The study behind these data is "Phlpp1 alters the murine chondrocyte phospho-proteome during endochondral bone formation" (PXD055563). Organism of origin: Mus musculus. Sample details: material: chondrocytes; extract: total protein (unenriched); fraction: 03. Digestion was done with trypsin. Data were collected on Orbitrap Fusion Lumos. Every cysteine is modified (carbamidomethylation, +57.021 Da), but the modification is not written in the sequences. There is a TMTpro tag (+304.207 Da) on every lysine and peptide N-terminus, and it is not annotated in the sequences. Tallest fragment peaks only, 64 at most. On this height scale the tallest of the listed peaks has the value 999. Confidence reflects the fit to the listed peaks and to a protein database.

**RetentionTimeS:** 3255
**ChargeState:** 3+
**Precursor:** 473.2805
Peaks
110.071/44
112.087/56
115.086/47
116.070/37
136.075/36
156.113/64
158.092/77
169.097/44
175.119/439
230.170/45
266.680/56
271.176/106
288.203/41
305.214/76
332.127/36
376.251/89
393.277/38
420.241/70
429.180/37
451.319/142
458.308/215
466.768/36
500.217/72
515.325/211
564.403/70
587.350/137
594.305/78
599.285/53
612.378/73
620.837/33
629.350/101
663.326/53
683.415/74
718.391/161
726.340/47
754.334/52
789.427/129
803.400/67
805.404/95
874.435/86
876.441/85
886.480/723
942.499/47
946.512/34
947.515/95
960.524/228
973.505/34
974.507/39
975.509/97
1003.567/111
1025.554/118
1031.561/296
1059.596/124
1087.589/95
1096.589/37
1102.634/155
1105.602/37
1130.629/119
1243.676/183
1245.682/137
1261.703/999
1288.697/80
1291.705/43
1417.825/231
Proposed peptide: ARPAMEAVIR
ID confidence: 0.99
PTMs: only the fixed ones | Molecular formula: C55[13C]7H109N17[15N]2O16S | Theoretical neutral mass: 1416.8196 Da | Mass error: +0.1 ppm | Explained intensity: 55% | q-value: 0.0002 | From protein: Protein Niban 2 (Niban2, Q8R1F1) | Protein positions: 297-306 | Observed mass: 1416.820 Da
Explained peaks:
ion	m/z
imm. R-NH3	112.087
y1-NH3	158.092
int(PA)	169.097
y1	175.119
b2^2	266.680
y2-NH3	271.176
y2	288.203
intact tag	305.214
int(AME)	332.127
b1	376.251
int(PAME)	429.180
y4	458.308
int(PAMEA)	500.217
b2-NH3	515.325
y5	587.350
int(PAMEAV)	599.285
b3-NH3	612.378
b4-NH3	683.415
y6	718.391
y7	789.427
y8	886.480
b6	960.524
a7	1003.567
y9-NH3	1025.554
b7	1031.561
a8	1102.634
b8	1130.629
parent	1417.825